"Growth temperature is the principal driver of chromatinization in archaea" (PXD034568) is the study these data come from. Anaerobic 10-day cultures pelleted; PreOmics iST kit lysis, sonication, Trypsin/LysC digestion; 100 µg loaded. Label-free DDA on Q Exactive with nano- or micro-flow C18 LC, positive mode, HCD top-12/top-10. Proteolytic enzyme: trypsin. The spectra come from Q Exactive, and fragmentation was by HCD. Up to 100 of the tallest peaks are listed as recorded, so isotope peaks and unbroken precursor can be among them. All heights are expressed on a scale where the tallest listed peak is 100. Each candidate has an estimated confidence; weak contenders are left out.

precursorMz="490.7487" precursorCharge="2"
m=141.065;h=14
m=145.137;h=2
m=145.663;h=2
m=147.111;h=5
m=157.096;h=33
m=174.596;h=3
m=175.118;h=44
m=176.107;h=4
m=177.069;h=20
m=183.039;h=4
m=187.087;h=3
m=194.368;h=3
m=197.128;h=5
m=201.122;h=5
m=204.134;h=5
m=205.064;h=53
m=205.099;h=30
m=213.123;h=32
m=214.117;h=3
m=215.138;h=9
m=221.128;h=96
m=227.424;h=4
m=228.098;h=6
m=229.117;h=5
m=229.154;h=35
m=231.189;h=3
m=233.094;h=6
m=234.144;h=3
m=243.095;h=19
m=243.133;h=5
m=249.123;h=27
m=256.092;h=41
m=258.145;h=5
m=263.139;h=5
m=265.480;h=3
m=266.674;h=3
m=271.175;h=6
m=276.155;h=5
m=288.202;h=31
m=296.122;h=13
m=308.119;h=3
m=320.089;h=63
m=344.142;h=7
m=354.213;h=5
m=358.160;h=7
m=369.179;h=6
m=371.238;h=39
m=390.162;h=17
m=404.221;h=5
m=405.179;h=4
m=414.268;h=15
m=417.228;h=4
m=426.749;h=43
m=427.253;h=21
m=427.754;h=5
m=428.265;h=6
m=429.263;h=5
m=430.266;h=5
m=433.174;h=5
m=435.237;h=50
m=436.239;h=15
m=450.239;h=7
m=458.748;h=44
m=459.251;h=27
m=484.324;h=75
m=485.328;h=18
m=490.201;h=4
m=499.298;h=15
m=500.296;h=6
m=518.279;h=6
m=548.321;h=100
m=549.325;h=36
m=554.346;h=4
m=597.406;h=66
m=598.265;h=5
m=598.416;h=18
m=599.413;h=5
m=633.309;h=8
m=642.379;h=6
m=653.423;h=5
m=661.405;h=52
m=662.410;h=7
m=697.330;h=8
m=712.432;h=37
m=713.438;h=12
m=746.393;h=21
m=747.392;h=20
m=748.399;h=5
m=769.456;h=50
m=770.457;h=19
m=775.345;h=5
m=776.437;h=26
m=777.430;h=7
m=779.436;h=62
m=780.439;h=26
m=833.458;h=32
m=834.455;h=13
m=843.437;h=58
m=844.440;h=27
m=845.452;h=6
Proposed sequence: M[Oxidation]GDILM[Oxidation]LR
P(correct): 99%
Modifications: oxidation on M1 and oxidation on M6
Formula: C40H73N11O13S2
Theoretical neutral mass: 979.4831 Da
Error: -0.2 ppm
Share of listed intensity explained: 54%
Backbone bonds with an ion: 7 of 7
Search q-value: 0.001
Observed mass: 979.483 Da
Residues the ladder does not order: none
Ions assigned: 548.321 is y4, 484.324 is y4-CH4SO, 597.406 is y5-CH4SO, 320.089 is b3, 205.064 is b2, 661.405 is y5, 435.237 is y3, 769.456 is y7-CH4SO, 175.118 is y1, 458.748 is p-CH4SO²⁺, 256.092 is b3-CH4SO, 371.238 is y3-CH4SO, 712.432 is y6-CH4SO, 549.325 is y4+i, 833.458 is y7, 288.202 is y2, 459.251 is p-CH4SO²⁺+i, 776.437 is y6, 177.069 is a2, 770.457 is y7-CH4SO+i, 485.328 is y4-CH4SO+i, 436.239 is y3+i, 141.065 is b2-CH4SO, 834.455 is y7+i, 713.438 is y6-CH4SO+i, 662.410 is y5+i, 369.179 is b4-CH4SO, 271.175 is y2-NH3, 433.174 is b4, 405.179 is a4, 417.228 is y7²⁺